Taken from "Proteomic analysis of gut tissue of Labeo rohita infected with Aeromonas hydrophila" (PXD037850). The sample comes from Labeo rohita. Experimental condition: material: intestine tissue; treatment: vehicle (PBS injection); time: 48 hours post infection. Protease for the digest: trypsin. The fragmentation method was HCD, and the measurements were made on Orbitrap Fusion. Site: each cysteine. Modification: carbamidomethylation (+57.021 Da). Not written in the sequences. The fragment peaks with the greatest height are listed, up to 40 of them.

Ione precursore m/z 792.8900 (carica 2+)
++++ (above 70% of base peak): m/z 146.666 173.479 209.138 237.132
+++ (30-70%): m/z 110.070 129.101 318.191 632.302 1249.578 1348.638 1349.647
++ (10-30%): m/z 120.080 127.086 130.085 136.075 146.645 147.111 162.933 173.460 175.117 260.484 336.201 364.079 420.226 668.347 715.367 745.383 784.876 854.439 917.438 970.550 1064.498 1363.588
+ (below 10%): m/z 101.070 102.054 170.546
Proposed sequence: HVVANFGDLPDCIK - 90%
Formula: C70H109N19O21S
Calculated monoisotopic mass: 1583.7766 Da
Mass error: -7.0 ppm
Bonds covered: 8 of 13
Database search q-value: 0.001
Termini: one end was not made by the enzyme
Assignments: imm H = 110.070; imm F = 120.080; y1-H2O = 129.101; y1-NH3 = 130.085; y1 = 147.111; a2 = 209.138; b2 = 237.132; b3-H2O = 318.191; b3 = 336.201; y3 = 420.226; y5 = 632.302; b6 = 668.347; y6 = 745.383; y8 = 917.438; y9 = 1064.498; y11 = 1249.578; y12 = 1348.638; y12+i = 1349.647